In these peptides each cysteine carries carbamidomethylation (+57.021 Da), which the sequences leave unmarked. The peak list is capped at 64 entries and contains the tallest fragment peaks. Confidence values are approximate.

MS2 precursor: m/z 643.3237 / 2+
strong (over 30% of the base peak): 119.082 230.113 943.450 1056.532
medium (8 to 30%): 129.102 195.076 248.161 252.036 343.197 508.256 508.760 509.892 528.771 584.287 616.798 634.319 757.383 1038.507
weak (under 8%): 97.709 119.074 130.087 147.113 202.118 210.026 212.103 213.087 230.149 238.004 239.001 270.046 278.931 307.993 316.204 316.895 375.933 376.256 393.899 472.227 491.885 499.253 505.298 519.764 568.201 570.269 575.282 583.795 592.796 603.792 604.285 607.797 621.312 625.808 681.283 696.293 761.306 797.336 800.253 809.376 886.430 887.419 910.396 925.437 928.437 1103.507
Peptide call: TQLGEDHEKTK 99%
Chemical formula: C53H88N16O21
Calculated monoisotopic mass: 1284.6310 Da
Error: +1.4 ppm
Order not shown by the fragments: D6-H7
Identified fragments:
y1-H2O 129.102
y1-NH3 130.087
y1 147.113
a2 202.118
b2-H2O 212.103
b2-NH3 213.087
b2 230.113
y2-H2O 230.149
y2 248.161
b3 343.197
y3 376.256
y8^2+ 472.227
y4 505.298
y9-H2O^2+ 519.764
y9^2+ 528.771
b10^2+ 570.269
y10-H2O^2+ 583.795
y10-NH3^2+ 584.287
y10^2+ 592.796
precursor-H2O^2+ 634.319
y6 757.383
y7 886.430
b8 910.396
y8-H2O 925.437
y8 943.450
y9 1056.532

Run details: Species listed for the study: Homo sapiens and Mus musculus. Proteolytic enzyme: trypsin. Acquisition was done on Q Exactive.